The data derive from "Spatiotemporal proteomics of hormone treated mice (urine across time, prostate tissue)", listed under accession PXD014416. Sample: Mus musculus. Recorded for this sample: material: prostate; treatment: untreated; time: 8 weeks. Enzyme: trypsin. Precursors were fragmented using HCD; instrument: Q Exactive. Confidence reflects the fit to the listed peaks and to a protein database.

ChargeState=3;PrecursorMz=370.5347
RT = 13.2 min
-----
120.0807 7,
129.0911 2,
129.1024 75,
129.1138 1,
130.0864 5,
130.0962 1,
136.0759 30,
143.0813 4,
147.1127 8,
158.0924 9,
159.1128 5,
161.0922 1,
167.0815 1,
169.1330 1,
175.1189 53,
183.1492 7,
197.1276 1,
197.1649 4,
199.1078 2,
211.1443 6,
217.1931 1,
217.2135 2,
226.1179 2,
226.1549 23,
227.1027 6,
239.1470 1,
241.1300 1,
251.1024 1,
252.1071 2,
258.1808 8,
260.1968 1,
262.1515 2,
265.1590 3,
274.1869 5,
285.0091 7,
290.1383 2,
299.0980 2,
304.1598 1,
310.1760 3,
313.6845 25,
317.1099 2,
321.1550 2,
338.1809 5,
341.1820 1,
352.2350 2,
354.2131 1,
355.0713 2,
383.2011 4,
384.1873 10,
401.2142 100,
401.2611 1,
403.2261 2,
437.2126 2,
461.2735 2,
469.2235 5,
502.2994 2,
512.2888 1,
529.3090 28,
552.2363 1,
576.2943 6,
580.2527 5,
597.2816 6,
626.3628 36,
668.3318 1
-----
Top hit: EPKEPKEPR
How sure: 75%
Alternatives: EPKEPKPER (10%)
The order of two neighbouring residues is in doubt.
Assignments (top candidate): 175.1189 [y1], 401.2142 [y3], 529.3090 [y4], 265.1590 [y4²⁺], 626.3628 [y5], 313.6845 [y5²⁺], 227.1027 [b2], 158.0924 [y1-NH3], 383.2011 [y3-H2O], 384.1873 [y3-NH3], 199.1078 [a2], 226.1549 [internal PK], 129.1138 [Imm-R]